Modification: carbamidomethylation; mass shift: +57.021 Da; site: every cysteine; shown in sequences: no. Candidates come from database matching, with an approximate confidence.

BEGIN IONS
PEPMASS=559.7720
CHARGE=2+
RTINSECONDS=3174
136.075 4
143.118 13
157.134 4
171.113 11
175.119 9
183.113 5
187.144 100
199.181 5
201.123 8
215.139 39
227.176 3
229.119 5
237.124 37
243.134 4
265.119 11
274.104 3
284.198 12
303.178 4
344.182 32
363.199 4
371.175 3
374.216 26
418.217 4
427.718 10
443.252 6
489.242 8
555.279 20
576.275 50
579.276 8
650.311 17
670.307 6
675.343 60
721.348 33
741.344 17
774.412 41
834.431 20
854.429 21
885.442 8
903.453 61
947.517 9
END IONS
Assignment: TYLADHGWR
Estimated probability: 0.99
PTMs: none
Calculated mass: 1117.5305 Da
Source protein: Putative S-adenosyl-L-methionine-dependent methyltransferase Rv0731c (Rv0731c, P9WFI5)
Residues: 267-275
Protein's organism: Mycobacterium tuberculosis
Residues the ladder does not order: T1-Y2, G7-W8
Labelled peaks:
136.075	imm. Y
175.119	y1
237.124	a2
265.119	b2
371.175	y6++
418.217	y3
427.718	y7++
555.279	y4
670.307	y5
741.344	y6
854.429	y7
Likely interfering peptide: TLEVVSDAAGR, 2+, precursor 559.30. Ions: b2 215.139, y3 303.178, b3 344.182, y4 374.216, b4 443.252, y5 489.242, y6 576.275, y7 675.343, y8 774.412, y9 903.453

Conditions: Sample organism: Mycobacterium tuberculosis H37Rv. The protease here was trypsin. For these measurements the instrument was Orbitrap Eclipse.